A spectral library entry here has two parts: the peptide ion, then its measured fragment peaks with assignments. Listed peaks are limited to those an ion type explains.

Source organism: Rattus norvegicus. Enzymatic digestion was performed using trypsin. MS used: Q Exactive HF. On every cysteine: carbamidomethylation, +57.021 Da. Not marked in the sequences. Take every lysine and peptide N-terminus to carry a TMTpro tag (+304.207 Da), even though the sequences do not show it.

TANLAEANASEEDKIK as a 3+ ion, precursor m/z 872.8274
305.214 6 tag ion
406.262 6 b1
451.320 16 y1
477.299 4 b2
564.404 5 y2
591.342 11 b3
676.431 3 a4
704.426 14 b4
775.463 13 b5
904.505 14 b6
975.543 7 b7
996.706 14 y3
1089.586 6 b8
1111.731 5 y4
1160.623 6 b9
1240.776 6 y5
1247.655 2 b10
1369.823 4 y6
1376.698 3 b11
1456.850 9 y7
1505.741 2 b12
1527.887 6 y8
1620.768 6 b13
1641.930 5 y9
1712.967 7 y10
1842.010 4 y11
1913.046 6 y12
2053.069 8 b14
2122.164 2 y14-H2O
2166.148 7 b15
2211.212 4 y15
2616.464 100 prec
Est. probability: 99%

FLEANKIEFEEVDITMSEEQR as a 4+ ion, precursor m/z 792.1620
120.081 18 imm. F
175.119 9 y1
249.123 5 internal EF-CO
259.092 5 internal EE
277.118 8 internal EF
286.151 3 y2-NH3
303.177 10 y2
305.214 11 tag ion
406.161 5 internal EFE
432.220 5 y3
452.282 11 b1
547.352 4 b2-H2O
561.262 7 y4
565.366 13 b2
618.389 4 internal ANK
648.294 29 y5
694.409 24 b3
765.446 14 b4
779.334 29 y6
879.487 7 b5
880.382 49 y7
993.466 19 y8
1090.477 4 y9-H2O
1108.493 31 y9
1207.561 8 y10
1283.796 11 a6
1293.778 5 b6-H2O
1311.791 100 b6
1336.604 4 y11
1396.881 8 a7
1424.876 43 b7
1525.924 5 a8
1535.895 4 b8-H2O
1553.917 65 b8
1672.992 5 a9
1700.985 16 b9
1802.034 3 a10
1830.028 19 b10
1931.082 4 a11
1959.070 24 b11
2058.139 4 b12
2173.167 23 b13
Est. probability: 99%

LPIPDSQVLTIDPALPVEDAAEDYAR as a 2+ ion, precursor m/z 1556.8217
175.119 3 y1
300.119 1 internal PDS
305.214 8 tag ion
390.303 14 a1
409.219 12 y3
418.298 54 b1
428.178 4 internal PDSQ
515.351 7 b2
524.246 4 y4
527.246 5 internal PDSQV
600.440 11 a3
628.435 35 b3
638.314 1 internal PIPDSQ
640.330 4 internal PDSQVL
653.289 1 y5
724.325 2 y6
795.363 25 y7
840.514 9 b5
910.389 6 y8
927.547 2 b6
1039.433 2 y9
1055.605 6 b7
1126.679 1 a8
1154.674 8 b8
1218.532 2 y11-NH3
1235.554 27 y11
1267.758 6 b9
1348.636 5 y12
1350.795 3 b10-H2O
1368.806 4 b10
1419.674 2 y13
1463.879 2 b11-H2O
1481.889 2 b11
1498.711 3 y14-H2O
1516.728 100 y14
1596.917 10 b12
1613.734 2 y15-H2O
1631.755 11 y15
1744.838 4 y16
1845.887 6 y17
1878.089 1 b15
1958.969 4 y18
2058.039 1 y19
2273.130 2 y21
2485.209 3 y23
3112.637 10 prec
Est. probability: 99%

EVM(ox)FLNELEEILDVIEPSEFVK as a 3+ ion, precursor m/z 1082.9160
120.081 8 imm. F
243.134 7 internal EL
244.093 7 internal NE
259.092 7 internal EE
305.214 3 tag ion
342.202 3 internal ILD
354.165 3 internal ELE-H2O
357.176 4 internal LNE
372.176 8 internal ELE
434.257 4 b1
451.320 25 y1
461.204 3 internal PSEF
486.219 4 internal NELE
533.325 5 b2
550.388 11 y2
680.360 16 b3
697.456 10 y3
826.499 5 y4
827.429 23 b4
876.516 3 b5-CH4SO
913.530 5 y5
940.513 46 b5
992.576 3 y6-H2O
1010.584 66 y6
1054.556 22 b6
1119.599 5 b7-CH4SO
1121.616 9 y7-H2O
1139.627 17 y7
1183.598 100 b7
1232.684 3 b8-CH4SO
1252.711 14 y8
1278.661 3 b8-H2O
1296.683 36 b8
1408.700 5 b9-NH3
1425.724 26 b9
1466.808 4 y10
1537.745 5 b10-NH3
1554.768 20 b10
1667.851 4 b11
Est. probability: 99%